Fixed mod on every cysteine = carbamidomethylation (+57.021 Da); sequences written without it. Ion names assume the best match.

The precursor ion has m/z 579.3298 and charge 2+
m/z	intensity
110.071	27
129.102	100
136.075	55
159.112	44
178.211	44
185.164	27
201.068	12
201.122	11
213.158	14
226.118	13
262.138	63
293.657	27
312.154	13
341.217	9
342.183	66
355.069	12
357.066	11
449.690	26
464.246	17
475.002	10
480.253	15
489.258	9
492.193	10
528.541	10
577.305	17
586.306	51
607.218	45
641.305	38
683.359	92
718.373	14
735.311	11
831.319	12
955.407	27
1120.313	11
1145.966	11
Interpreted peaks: 489.258 y5, 718.373 y7 +TQ, 213.158 b2 +LV, 341.217 b3 +Q, 129.102 y1-H2O, 464.246 y9-H2O++, 185.164 a2
Top candidate: LVQVTQDLGGK
Estimated probability: 90%
Mods: none; Molecular formula: C50H88N14O17; Calculated mass: 1156.6452 Da; Explained intensity: 20%; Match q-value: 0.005
Probable co-eluting peptide: ATGHITDSGDVPPWQR [z=3] - 480.253 b5, 586.306 y4, 683.359 y5, 955.407 b10

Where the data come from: The sample was sourced from Mycolicibacterium smegmatis. The sample: material: cells; genotype: ApeB-FLAG; treatment: anhydrotetracycline induction; dose: 10 ng/mL anhydrotetracycline; time: stationary phase (24 h); medium: Middlebrook 7H9 with 0.2% glycerol and 0.05% Tween 80; extract: anti-FLAG immunoprecipitation eluate. Proteolysis: trypsin. Which instrument and fragmentation? Orbitrap Fusion Lumos and HCD.